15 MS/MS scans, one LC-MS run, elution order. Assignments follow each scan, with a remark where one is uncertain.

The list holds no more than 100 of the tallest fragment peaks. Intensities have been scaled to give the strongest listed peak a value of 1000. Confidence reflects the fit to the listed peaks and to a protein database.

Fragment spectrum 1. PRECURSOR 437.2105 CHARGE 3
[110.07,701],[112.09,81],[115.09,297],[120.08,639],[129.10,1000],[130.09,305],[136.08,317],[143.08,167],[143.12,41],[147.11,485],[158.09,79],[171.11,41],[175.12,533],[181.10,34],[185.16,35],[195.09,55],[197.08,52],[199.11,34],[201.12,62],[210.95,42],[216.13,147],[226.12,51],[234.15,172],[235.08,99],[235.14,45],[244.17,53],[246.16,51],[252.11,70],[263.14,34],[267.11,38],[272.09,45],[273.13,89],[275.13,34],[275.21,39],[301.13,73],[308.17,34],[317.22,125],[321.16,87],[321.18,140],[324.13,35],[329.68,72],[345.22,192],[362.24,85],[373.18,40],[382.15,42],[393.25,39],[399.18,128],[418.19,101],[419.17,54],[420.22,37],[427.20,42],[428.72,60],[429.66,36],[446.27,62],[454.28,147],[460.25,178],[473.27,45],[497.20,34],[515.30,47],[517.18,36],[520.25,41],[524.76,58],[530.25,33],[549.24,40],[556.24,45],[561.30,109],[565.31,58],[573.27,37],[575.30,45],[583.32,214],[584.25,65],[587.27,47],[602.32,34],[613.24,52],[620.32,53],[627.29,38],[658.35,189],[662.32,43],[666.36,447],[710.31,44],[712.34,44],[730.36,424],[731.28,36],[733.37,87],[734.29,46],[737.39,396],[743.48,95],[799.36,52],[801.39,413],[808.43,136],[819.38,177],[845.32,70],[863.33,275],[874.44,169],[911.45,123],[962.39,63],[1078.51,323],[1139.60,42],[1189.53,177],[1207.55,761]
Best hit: FNHYQEESKK, near certain, 99%
Elemental formula: C58H84N16O19
Assigned peaks: imm. H = 110.07, imm. F = 120.08, y1-H2O = 129.10, y1-NH3 = 130.09, imm. Y = 136.08, y1 = 147.11, y2 = 275.21, y3 = 362.24, b3-NH3 = 382.15, b3 = 399.18, y4-H2O = 473.27, y8 2+ = 524.76, y9-NH3 2+ = 573.27, y5-H2O = 602.32, y5 = 620.32, y7 = 911.45
Likely interfering peptide: AAM(+15.99)EHGLK/2 at m/z 436.72, with b2 = 143.08, y3 = 317.22, y4 = 454.28, y5 = 583.32, b6 = 613.24, y6 = 730.36, y7 = 801.39

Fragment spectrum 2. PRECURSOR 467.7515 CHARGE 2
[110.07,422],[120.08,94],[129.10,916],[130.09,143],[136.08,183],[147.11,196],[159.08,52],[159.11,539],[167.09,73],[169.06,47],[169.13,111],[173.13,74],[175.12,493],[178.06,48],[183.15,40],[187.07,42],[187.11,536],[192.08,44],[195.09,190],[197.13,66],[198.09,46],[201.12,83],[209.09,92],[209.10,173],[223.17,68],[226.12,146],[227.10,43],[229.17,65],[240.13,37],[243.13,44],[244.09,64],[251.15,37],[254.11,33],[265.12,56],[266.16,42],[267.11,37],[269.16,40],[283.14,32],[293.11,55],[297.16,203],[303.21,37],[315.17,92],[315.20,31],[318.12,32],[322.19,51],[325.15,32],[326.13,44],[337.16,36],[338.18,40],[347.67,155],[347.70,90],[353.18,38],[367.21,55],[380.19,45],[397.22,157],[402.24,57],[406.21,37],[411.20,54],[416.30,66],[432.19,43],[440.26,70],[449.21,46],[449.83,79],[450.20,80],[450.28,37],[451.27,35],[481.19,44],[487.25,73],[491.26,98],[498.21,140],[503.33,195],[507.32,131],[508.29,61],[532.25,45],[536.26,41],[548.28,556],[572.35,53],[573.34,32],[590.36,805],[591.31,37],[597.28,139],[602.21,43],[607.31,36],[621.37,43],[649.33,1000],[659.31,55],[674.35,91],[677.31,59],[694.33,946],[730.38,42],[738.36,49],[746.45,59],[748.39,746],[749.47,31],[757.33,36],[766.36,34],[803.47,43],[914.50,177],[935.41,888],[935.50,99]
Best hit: SVVTGGTGTR, likely, 80%
Assigned peaks: a2 = 159.11, y1 = 175.12, b2 = 187.11, internal VTGG = 315.17, y5 = 491.26, y6 = 548.28, y7 = 649.33, y8-H2O = 730.38, y8 = 748.39

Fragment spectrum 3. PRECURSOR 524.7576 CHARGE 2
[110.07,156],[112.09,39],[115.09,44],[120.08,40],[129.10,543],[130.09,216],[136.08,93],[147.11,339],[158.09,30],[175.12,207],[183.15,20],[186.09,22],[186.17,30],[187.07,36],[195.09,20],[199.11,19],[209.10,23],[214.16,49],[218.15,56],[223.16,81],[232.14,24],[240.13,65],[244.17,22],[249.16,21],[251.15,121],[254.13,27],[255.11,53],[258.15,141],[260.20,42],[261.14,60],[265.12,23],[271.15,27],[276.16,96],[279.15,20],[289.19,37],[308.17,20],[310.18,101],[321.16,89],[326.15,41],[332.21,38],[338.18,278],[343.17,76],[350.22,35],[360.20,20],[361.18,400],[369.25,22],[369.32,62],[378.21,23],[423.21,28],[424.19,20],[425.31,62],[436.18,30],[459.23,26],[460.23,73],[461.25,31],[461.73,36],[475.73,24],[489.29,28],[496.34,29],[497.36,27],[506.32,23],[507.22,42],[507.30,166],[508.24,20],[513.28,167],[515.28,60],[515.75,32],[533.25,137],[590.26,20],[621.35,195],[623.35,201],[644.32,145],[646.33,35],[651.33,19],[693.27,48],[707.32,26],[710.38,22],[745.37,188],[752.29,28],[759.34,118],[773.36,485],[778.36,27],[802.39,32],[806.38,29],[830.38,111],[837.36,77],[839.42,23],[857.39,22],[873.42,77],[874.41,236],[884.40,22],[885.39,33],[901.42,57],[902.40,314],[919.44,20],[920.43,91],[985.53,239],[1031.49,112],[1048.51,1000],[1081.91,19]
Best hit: NRLEMEEK, likely, 75%
Assigned peaks: imm. R-NH3 = 112.09, y1-H2O = 129.10, y1-NH3 = 130.09, y1 = 147.11, b2-NH3 = 254.13, y2-H2O = 258.15, b2 = 271.15, y2 = 276.16, b4 = 513.28, parent-H2O 2+ = 515.75, b5 = 644.32, a6 = 745.37, b6 = 773.36, y6 = 778.36, a7 = 874.41, b7-H2O = 884.40, b7 = 902.40, parent = 1048.51

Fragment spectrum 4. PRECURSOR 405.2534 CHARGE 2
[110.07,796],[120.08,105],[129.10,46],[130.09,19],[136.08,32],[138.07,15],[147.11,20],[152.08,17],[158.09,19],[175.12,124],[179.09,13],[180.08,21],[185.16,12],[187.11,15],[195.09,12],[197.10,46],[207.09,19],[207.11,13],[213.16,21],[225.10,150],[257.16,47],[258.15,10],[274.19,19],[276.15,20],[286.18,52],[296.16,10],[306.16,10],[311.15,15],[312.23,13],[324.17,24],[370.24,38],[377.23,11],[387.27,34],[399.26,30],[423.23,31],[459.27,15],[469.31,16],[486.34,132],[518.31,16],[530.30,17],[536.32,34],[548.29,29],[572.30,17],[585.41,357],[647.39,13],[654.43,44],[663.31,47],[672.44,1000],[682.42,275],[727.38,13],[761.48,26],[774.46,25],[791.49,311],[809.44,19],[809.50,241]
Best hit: HTLALVR, toss-up, 50%
Assigned peaks: imm. H = 110.07, y1-NH3 = 158.09, y1 = 175.12, internal LV-CO = 185.16, internal LV = 213.16, y2-NH3 = 257.16, y2 = 274.19, internal TLA = 286.18, y3-NH3 = 370.24, y3 = 387.27, internal TLAL = 399.26, b4 = 423.23, b5-H2O = 518.31, b5 = 536.32, y6-H2O = 654.43, y6 = 672.44, parent = 809.50

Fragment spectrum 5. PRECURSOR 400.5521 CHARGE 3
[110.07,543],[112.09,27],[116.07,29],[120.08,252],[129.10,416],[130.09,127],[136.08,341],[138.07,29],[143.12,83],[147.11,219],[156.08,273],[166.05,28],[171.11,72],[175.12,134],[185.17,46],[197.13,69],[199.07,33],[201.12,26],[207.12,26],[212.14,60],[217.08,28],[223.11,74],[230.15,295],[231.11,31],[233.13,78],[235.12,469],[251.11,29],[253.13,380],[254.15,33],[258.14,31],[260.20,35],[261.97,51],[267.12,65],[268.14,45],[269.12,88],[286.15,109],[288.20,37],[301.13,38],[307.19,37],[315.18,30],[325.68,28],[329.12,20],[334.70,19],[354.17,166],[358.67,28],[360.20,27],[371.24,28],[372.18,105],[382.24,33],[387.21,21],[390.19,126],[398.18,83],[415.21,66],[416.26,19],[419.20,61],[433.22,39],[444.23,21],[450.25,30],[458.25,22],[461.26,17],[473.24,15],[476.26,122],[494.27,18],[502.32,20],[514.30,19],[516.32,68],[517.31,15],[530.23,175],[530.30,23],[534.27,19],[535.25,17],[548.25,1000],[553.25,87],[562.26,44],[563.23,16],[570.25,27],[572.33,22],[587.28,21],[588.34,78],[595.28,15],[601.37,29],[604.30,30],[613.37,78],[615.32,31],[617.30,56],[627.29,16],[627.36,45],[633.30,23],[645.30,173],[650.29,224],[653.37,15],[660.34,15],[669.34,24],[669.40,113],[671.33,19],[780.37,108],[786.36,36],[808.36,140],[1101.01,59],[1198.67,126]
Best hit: KSQENPDILR, toss-up, 45%
Assigned peaks: imm. R-NH3 = 112.09, y1 = 175.12, y2 = 288.20, y5 2+ = 307.19, b4 = 473.24, y4 = 516.32, b5-NH3 = 570.25, b5 = 587.28, y5 = 613.37

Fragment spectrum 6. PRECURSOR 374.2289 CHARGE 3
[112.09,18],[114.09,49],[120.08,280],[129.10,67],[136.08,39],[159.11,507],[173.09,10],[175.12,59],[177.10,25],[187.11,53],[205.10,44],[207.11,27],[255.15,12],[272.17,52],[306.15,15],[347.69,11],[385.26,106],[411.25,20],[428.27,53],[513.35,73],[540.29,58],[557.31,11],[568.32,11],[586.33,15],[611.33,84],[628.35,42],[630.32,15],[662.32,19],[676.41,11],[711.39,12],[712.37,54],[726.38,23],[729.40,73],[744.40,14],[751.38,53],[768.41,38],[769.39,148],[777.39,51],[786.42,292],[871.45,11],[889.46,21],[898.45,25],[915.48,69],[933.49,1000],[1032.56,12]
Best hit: no confident match
A peptide near this m/z would explain some peaks: SVFGTAERPR/3 at m/z 373.87, with y1 = 175.12, b2 = 187.11, y2 = 272.17, y3 = 428.27, y4 = 557.31, y5 = 628.35, y6 = 729.40, y7 = 786.42, y8 = 933.49, y9 = 1032.56

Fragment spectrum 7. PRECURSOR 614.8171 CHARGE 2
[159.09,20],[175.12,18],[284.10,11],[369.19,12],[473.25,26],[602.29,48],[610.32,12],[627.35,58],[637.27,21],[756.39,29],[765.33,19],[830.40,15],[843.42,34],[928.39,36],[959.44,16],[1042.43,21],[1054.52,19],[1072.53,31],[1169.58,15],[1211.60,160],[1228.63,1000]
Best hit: RLELDESPNR, near certain, 99%
Elemental formula: C50H85N17O19
Assigned peaks: y1 = 175.12, y3-NH3 = 369.19, y4 = 473.25, y5 = 602.29, b5-NH3 = 610.32, b5 = 627.35, b6 = 756.39, y7 = 830.40, b7 = 843.42, y8 = 959.44, b9 = 1054.52, y9 = 1072.53, parent = 1228.63

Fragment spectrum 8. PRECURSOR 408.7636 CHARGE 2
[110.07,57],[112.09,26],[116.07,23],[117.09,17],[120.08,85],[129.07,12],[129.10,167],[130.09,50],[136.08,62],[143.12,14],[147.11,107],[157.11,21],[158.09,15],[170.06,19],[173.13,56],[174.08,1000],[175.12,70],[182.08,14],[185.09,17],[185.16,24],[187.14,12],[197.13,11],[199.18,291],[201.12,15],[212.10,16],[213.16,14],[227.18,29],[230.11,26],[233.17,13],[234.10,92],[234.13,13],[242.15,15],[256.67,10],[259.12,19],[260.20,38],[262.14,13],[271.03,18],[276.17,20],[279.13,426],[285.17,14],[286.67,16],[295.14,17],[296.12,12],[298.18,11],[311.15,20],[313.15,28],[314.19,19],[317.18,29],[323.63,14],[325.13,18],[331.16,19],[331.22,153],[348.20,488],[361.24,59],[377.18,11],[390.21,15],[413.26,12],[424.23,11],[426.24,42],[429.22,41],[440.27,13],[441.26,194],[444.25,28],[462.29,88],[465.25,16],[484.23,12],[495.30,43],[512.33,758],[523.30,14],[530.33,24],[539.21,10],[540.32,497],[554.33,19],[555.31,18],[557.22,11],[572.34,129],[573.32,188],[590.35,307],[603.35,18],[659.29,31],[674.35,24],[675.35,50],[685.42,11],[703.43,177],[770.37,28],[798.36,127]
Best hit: LIQTTLK, very likely, 95%
Elemental formula: C37H69N9O11
Assigned peaks: y1-H2O = 129.10, y1-NH3 = 130.09, y1 = 147.11, a2 = 199.18, b2 = 227.18, y2 = 260.20, y5-H2O 2+ = 286.67, internal QTT-H2O = 313.15, internal QTT = 331.16, y3 = 361.24, internal IQTT = 444.25, y4 = 462.29, y5-H2O = 572.34, y5-NH3 = 573.32, y5 = 590.35, y6-H2O = 685.42, y6 = 703.43

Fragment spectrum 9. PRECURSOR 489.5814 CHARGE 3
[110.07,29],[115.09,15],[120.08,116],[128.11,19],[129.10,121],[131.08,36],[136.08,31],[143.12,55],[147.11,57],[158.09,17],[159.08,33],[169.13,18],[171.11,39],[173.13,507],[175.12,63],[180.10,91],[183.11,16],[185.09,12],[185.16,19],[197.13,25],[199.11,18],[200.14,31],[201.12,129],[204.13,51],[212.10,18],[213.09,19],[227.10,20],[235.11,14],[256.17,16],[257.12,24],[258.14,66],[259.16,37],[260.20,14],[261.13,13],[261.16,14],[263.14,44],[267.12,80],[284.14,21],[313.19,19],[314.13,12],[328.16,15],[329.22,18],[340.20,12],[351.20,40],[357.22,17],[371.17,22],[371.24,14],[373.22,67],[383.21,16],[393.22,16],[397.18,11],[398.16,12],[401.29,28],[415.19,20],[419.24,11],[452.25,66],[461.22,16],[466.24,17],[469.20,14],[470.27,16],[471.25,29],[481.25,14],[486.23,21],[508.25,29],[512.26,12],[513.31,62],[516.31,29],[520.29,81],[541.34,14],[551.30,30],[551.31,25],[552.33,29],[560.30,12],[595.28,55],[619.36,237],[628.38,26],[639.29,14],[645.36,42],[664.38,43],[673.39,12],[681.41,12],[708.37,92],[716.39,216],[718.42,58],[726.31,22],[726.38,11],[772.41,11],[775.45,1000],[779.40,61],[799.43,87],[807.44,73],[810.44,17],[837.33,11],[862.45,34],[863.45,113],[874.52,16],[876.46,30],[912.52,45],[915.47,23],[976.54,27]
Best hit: KLPSVSESMDFAR, likely, 70%
Assigned peaks: imm. F = 120.08, y1-NH3 = 158.09, y1 = 175.12, y3 = 393.22, y4 = 508.25, y5 = 639.29
Likely interfering peptide: TPDLGAFTR/2 at m/z 489.26, with b2 = 199.11, b3 = 314.13, y5 = 551.30, y6 = 664.38, y7 = 779.40, y8 = 876.46

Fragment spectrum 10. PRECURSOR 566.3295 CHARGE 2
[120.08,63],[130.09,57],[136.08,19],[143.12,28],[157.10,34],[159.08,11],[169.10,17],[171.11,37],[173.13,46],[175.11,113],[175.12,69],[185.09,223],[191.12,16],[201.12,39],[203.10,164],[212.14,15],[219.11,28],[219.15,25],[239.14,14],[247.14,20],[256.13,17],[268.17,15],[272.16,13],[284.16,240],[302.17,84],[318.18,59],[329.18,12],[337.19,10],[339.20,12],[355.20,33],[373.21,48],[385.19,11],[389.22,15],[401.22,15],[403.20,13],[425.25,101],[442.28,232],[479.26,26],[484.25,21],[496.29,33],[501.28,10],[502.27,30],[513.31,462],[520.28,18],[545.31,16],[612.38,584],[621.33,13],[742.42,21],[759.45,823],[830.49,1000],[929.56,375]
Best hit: TTVAFVAPAVR, near certain, 99%
Elemental formula: C52H86N14O14
Assigned peaks: imm. F = 120.08, internal VA-CO = 143.12, internal AP = 169.10, internal VA = 171.11, internal TV-CO = 173.13, a2 = 175.11, y1 = 175.12, b2-H2O = 185.09, internal AF-CO = 191.12, internal TV = 201.12, b2 = 203.10, internal AF = 219.11, internal FV-CO = 219.15, internal FV = 247.14, internal VAP = 268.17, internal TVA = 272.16, b3-H2O = 284.16, b3 = 302.17, internal VAF = 318.18, internal VAPA = 339.20, b4-H2O = 355.20, b4 = 373.21, internal AFVA = 389.22, y4-NH3 = 425.25, y4 = 442.28, y5-NH3 = 496.29, b5-H2O = 502.27, y5 = 513.31, b5 = 520.28, y6 = 612.38, y7-NH3 = 742.42, y7 = 759.45, y8 = 830.49, y9 = 929.56

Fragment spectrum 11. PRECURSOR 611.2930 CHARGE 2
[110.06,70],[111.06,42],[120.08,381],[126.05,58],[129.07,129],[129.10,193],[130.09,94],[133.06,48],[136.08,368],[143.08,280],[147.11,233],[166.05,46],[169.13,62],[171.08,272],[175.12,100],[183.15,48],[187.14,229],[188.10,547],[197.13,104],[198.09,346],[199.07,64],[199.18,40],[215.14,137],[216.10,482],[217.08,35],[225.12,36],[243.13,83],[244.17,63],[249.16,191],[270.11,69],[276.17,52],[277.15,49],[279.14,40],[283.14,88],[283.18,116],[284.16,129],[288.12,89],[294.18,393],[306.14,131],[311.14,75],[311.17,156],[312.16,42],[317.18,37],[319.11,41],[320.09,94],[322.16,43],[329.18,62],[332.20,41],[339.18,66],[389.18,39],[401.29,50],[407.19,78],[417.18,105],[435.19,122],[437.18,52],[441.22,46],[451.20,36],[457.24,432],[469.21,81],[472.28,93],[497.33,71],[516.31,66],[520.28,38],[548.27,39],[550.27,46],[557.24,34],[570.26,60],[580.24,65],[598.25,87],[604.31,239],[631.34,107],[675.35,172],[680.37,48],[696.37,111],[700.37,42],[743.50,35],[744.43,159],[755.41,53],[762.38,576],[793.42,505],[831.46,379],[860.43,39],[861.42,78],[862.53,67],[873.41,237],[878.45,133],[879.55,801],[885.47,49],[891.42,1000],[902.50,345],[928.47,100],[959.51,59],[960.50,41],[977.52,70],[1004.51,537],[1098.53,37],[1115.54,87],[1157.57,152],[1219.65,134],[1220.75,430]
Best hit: DGM(+15.99)ASLDDLIR, very likely, 90%
Elemental formula: C49H84N14O20S
Assigned peaks: y1 = 175.12, b3 = 320.09, y3 = 401.29, y4 = 516.31, y5 = 631.34, y6 = 744.43, y7 = 831.46, y8-NH3 = 885.47, y8 = 902.50
Likely interfering peptide: NTIESAFYFK/2 at m/z 610.30, with y1 = 147.11, b2 = 216.10, y2 = 294.18, b3 = 329.18, y3 = 457.24, y4 = 604.31, y5 = 675.35, y6 = 762.38, y7 = 891.42, y8 = 1004.51

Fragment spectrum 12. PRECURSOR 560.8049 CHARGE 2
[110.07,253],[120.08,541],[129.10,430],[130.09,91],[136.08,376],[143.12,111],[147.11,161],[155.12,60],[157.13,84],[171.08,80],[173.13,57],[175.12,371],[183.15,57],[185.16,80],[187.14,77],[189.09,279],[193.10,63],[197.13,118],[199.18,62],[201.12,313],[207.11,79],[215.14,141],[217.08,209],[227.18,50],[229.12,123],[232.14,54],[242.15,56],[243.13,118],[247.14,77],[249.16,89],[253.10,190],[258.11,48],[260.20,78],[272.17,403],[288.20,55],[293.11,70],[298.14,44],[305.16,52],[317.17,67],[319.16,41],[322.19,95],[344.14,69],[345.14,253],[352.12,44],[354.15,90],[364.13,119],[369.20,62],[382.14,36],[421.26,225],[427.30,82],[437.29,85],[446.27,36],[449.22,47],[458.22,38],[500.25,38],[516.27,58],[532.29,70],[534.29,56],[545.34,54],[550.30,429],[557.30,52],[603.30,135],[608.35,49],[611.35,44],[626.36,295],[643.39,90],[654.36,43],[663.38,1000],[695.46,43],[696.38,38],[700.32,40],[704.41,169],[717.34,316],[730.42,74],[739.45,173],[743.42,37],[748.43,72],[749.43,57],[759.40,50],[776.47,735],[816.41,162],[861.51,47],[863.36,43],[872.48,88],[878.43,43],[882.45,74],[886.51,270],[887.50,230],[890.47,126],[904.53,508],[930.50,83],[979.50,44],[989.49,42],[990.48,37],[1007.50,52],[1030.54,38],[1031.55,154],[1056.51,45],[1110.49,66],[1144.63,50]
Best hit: no reliable match

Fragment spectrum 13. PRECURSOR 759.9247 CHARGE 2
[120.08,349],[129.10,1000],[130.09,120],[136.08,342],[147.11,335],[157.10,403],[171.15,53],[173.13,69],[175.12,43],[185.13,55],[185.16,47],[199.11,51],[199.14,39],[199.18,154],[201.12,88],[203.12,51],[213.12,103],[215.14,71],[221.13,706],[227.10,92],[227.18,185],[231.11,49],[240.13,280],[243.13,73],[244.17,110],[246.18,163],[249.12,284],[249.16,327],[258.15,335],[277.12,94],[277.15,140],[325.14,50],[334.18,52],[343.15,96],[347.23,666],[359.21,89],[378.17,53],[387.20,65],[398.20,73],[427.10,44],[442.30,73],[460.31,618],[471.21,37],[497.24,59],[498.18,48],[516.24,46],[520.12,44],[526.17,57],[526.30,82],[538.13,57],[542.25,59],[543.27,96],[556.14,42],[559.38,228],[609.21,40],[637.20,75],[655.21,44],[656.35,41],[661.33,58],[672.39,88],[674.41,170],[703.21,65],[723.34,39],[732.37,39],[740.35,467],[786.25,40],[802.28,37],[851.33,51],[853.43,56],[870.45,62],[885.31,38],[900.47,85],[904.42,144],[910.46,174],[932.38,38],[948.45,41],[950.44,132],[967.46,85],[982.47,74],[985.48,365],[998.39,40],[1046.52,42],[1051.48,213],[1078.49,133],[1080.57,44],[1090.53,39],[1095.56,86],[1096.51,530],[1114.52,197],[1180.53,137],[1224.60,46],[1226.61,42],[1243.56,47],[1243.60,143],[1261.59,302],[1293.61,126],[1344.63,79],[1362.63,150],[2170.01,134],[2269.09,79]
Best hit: no reliable match

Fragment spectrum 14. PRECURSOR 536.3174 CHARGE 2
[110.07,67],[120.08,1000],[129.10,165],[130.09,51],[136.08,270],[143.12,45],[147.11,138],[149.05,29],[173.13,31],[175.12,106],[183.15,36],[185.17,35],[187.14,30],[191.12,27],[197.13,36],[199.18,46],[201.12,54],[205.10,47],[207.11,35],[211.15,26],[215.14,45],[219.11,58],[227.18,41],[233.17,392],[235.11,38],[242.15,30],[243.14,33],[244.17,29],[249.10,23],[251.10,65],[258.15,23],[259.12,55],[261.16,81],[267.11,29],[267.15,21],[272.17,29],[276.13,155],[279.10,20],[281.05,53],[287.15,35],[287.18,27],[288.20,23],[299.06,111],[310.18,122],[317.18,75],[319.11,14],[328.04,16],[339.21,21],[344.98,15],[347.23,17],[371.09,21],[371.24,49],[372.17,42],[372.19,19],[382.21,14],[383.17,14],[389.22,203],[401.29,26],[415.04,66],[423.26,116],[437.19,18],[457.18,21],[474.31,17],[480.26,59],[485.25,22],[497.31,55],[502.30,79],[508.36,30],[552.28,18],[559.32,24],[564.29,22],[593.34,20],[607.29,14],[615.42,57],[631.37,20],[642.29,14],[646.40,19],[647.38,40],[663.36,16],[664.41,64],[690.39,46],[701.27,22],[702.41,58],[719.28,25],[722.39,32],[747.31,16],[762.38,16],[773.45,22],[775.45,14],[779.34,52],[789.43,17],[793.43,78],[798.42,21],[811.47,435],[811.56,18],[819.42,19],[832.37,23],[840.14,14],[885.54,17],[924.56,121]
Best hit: FLFQILYK, very likely, 85%
Elemental formula: C56H82N10O11
Assigned peaks: imm. F = 120.08, y1-H2O = 129.10, y1-NH3 = 130.09, imm. Y = 136.08, y1 = 147.11, internal IL-CO = 199.18, internal IL = 227.18, a2 = 233.17, internal QI = 242.15, b2 = 261.16, internal FQ = 276.13, y2 = 310.18, internal LFQ = 389.22, y3 = 423.26, y5-NH3 = 647.38, y5 = 664.41, y6 = 811.47, y7 = 924.56

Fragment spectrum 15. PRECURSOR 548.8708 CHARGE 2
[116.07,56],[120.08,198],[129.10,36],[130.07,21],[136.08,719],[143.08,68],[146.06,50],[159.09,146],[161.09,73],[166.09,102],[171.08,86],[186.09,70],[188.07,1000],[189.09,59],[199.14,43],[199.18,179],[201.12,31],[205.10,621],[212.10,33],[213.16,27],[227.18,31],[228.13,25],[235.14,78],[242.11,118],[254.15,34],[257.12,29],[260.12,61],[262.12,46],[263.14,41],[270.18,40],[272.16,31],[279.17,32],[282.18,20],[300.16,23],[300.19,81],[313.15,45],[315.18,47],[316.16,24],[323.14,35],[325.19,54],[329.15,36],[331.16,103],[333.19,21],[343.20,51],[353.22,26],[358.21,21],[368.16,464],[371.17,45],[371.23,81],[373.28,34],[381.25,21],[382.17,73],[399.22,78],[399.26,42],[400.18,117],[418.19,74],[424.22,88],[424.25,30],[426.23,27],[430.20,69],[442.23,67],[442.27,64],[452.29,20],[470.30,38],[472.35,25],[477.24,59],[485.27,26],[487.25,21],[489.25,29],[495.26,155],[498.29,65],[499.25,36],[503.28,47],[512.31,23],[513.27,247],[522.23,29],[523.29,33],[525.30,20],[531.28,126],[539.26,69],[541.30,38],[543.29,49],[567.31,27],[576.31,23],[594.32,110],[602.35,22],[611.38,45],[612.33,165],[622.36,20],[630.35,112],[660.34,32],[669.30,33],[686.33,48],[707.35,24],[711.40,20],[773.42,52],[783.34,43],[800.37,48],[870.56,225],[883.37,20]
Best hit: no peptide assigned

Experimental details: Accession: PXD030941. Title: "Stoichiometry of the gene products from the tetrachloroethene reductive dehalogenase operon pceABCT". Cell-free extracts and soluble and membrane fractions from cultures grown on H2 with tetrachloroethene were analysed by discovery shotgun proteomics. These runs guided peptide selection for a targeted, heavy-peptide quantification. Proteins were subjected to digestion with trypsin. The instrument used was Orbitrap Exploris 480.